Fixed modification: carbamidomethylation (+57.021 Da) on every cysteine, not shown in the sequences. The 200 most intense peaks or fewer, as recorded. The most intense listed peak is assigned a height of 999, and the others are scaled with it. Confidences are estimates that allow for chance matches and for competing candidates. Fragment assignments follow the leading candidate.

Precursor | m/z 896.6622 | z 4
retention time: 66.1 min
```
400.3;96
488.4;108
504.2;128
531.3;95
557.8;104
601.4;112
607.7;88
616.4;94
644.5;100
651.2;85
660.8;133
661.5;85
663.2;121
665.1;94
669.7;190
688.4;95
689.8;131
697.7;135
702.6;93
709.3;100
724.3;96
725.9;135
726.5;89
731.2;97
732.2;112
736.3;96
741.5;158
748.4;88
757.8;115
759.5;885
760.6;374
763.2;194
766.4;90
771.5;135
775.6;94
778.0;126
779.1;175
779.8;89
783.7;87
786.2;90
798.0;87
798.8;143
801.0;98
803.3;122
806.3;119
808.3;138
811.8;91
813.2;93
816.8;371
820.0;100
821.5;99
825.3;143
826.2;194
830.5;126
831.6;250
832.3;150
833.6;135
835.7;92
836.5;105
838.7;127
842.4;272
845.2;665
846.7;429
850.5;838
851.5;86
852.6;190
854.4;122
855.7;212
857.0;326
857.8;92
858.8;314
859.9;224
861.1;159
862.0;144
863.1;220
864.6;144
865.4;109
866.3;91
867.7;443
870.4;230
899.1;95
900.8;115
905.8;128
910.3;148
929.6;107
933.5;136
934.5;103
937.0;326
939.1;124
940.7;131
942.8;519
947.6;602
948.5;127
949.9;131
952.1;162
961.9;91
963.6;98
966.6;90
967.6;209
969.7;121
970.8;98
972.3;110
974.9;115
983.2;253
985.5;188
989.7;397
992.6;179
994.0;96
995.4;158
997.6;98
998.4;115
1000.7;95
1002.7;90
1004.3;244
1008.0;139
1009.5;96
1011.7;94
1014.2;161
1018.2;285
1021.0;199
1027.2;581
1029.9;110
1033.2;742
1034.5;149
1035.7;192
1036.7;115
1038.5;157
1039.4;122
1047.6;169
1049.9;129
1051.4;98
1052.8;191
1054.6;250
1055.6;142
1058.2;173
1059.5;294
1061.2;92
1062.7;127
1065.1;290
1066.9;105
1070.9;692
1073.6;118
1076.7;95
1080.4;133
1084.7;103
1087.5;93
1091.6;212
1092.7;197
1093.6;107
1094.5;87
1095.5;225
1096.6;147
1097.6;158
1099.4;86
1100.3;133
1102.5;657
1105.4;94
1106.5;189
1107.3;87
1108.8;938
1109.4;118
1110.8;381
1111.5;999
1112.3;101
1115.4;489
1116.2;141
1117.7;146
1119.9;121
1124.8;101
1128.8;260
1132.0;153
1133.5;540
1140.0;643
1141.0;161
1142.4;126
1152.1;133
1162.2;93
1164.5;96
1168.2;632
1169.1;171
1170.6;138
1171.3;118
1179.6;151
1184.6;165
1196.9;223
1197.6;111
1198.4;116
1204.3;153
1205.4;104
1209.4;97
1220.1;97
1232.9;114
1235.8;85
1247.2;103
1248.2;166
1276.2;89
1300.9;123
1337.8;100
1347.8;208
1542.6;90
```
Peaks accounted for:
- y7, 759.5
- b29^3, 1033.2
- b30^3, 1070.9
- b20^2, 1168.2
- y9, 947.6
- b26^3 or b15^2, 942.8
- b18^2, 1110.8
- y7+i, 760.6
- b17^2, 1054.6
- y11, 1091.6
- y10, 1034.5
- y9+i, 948.5
- y5, 601.4
- y4, 488.4
- b22^2, 1247.2
- b9, 1209.4
What it could be:
* KECENCDCLQGFQLTHSLGGGTGSGMGTLLIS(fo)K, 0.50
* KECENCDCLQGFQLTHSLGGGTGSGMGT(fo)LLISK, 0.35
* something else, 0.15
From protein: Tubulin beta-3 chain (Tubb3, Q9ERD7)
Organism: Mus musculus

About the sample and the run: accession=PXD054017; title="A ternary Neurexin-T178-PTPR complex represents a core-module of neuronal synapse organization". Species in the dataset: Mus musculus and Rattus norvegicus. Peptides were generated by digestion with trypsin. MS2 resolution: low (0.5 m/z tolerance).